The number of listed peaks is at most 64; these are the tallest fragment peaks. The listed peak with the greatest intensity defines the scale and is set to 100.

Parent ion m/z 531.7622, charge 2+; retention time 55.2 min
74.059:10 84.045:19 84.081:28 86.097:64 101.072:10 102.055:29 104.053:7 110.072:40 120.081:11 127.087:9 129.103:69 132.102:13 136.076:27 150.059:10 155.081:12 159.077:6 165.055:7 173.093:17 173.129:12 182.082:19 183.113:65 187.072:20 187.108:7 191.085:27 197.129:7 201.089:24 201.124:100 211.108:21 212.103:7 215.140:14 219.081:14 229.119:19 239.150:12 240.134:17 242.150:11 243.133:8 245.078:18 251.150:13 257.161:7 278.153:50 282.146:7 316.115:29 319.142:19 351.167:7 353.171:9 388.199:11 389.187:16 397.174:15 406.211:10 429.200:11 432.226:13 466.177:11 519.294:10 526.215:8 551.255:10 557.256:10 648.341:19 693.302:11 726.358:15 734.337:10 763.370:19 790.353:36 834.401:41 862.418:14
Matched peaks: imm. E-H2O at 84.045, imm. K-NH3 at 84.081, imm. L/I at 86.097, imm. Q at 101.072, a1 at 102.055, imm. M at 104.053, y1 at 150.059, a2 at 201.124, b2-H2O at 211.108, b2 at 229.119, y2 at 278.153, b3-H2O at 282.146, ADE internal at 316.115, y3-H2O at 388.199, y3-NH3 at 389.187, b4-H2O at 397.174, y3 at 406.211, ADEL internal at 429.200, y4 at 519.294, b5-H2O at 526.215, y5 at 648.341, y6 at 763.370, y7 at 834.401
Sequences that fit:
#1 EVADELQKM (confident)
Elemental formula: C44H75N11O17S | Calculated mass: 1061.5063 Da | Explained intensity: 45% | Cleavages seen: 7 of 8 | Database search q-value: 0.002 | Source protein: ADP-ribosylation factor 4 (ARF4, P18085) | Residues: 102-110 | Taxon: Homo sapiens | Measured neutral mass: 1061.510 Da | Order not shown by the fragments: E1-V2

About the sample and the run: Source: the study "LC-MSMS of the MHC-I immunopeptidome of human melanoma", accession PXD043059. Biological source: Homo sapiens. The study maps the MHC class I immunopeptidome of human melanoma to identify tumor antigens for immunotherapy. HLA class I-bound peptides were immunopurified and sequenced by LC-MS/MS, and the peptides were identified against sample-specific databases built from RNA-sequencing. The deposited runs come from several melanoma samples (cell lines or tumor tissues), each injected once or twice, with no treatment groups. Conditions of this sample: extract: MHC class I immunoprecipitated peptides. The peptides under study were measured in the absence of a protease digestion step. Run on orbitrap.